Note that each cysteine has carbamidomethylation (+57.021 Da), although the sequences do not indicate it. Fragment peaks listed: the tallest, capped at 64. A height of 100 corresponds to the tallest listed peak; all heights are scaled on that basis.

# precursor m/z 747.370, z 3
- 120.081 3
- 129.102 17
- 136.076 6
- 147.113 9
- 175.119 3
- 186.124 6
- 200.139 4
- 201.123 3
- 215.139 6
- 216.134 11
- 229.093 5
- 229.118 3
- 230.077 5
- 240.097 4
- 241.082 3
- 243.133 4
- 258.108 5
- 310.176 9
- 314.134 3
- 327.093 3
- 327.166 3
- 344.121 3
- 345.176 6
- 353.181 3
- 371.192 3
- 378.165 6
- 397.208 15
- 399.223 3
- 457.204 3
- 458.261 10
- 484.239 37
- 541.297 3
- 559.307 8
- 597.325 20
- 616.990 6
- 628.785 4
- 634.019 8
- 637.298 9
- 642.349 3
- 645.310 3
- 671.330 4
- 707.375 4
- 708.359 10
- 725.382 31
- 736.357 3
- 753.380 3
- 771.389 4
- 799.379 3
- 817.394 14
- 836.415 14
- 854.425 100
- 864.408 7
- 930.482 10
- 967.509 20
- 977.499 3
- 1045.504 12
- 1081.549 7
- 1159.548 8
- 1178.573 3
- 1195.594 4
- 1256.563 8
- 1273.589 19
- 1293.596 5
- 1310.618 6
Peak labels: 147.113 y_1 +K, 310.176 y_2 +Y, 397.208 y_3 +S, 484.239 y_4 +S, 597.325 y_5 +I, 725.382 y_6 +Q, 854.425 y_7 +E, 967.509 y_8 +I, 1081.549 y_9 +N, 1195.594 y_10 +N, 1310.618 y_11 +D, 216.134 b_2 +SK, 345.176 b_3 +E, 458.261 b_4 +L, 559.307 b_5 +T, 817.394 b_7 +T[+27.9949]E, 930.482 b_8 +I, 1045.504 b_9 +D, 1159.548 b_10 +N, 1273.589 b_11 +N, 637.298 b_11^2, 129.102 y_1-H2O, 707.375 y_6-H2O, 708.359 y_6-NH3, 836.415 y_7-H2O, 1178.573 y_10-NH3, 1293.596 y_11-NH3, 327.166 b_3-H2O, 541.297 b_5-H2O, 671.330 b_6-NH3, 799.379 b_7-H2O, 1256.563 b_11-NH3, 628.785 b_11-NH3^2, 201.123 IS internal, 215.139 LT internal, 229.093 NN internal, 229.118 ID internal, 230.077 DN internal, 240.097 EQ-H2O internal, 243.133 EL internal, 258.108 EQ internal, 344.121 DNN internal, 353.181 IEQ-H2O internal, 371.192 IEQ internal, 457.204 IDNN internal, 136.076 imm(Y)
Putative IDs: {"SKELTT[+27.9949]EIDNNIEQISSYK": "80%"}

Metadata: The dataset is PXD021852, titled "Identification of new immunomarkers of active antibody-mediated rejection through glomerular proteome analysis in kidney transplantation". Species of origin: Homo sapiens. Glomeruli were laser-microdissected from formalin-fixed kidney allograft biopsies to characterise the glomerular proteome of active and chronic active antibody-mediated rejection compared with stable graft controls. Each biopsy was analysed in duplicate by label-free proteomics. Conditions of this sample: material: laser-microdissected glomeruli from FFPE kidney allograft biopsy. For digestion, trypsin was used. Recorded on Orbitrap Fusion Lumos.